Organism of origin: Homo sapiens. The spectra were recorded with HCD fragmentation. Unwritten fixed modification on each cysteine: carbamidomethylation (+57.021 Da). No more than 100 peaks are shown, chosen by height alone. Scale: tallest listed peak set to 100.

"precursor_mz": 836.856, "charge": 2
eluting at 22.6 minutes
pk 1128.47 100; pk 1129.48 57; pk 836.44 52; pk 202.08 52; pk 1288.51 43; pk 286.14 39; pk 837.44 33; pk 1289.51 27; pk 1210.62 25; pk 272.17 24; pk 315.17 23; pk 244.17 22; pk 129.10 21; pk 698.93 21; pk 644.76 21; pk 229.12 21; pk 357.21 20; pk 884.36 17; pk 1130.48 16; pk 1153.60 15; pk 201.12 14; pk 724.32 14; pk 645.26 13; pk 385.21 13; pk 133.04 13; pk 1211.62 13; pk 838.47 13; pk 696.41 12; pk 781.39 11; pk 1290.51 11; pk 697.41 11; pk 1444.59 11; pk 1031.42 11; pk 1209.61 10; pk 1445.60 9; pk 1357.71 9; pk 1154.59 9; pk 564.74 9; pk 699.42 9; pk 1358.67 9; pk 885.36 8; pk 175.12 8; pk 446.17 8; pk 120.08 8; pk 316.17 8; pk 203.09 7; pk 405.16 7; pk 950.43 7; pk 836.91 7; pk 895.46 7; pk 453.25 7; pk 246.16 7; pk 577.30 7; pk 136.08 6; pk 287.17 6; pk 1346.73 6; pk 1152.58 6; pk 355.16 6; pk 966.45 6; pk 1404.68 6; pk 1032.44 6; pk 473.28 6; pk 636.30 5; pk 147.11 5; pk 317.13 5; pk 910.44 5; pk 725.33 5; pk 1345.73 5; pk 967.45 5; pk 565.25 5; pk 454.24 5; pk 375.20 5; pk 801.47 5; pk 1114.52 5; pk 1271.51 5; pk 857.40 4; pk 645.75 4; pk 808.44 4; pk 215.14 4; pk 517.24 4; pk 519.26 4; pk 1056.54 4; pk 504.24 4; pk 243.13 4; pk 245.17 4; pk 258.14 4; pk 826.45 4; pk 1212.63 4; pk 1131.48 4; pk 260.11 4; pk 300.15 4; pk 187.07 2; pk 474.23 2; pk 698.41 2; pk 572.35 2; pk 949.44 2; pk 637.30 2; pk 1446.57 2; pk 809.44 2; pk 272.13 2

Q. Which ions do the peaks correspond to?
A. 120.08 [immonium F]; 133.04 [immonium C(cam)]; 136.08 [immonium Y]; 175.12 [y1]; 187.07 [internal EG]; 201.12 [a2]; 229.12 [b2]; 246.16 [y2]; 258.14 [a3]; 260.11 [internal VC]; 286.14 [b3]; 317.13 [internal GVC]; 357.21 [a4]; 375.20 [y3]; 385.21 [b4]; 405.16 [internal CPF]; 446.17 [internal EGVC]; 504.24 [y4]; 564.74 [y9^2]; 644.76 [y10^2]; 645.26 [y10^2 iso1]; 645.75 [y10^2 iso2]; 724.32 [y6]; 725.33 [y6 iso1]; 884.36 [y7]; 885.36 [y7 iso1]; 1031.42 [y8]; 1128.47 [y9]; 1129.48 [y9 iso1]; 1130.48 [y9 iso2]; 1131.48 [y9 iso3]; 1288.51 [y10]; 1289.51 [y10 iso1]; 1290.51 [y10 iso2]; 1444.59 [y12]; 1445.60 [y12 iso1]

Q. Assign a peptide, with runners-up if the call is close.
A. VEGVCPFCGYEEAR, very high, 99%
Apparently also in the isolation window: SNIFGPTEEPQNIPK (2+, m/z 835.92): 147.11 [y1]; 202.08 [b2]; 244.17 [y2]; 315.17 [b3]; 519.26 [b5]; 1152.58 [y10]; 1209.61 [y11]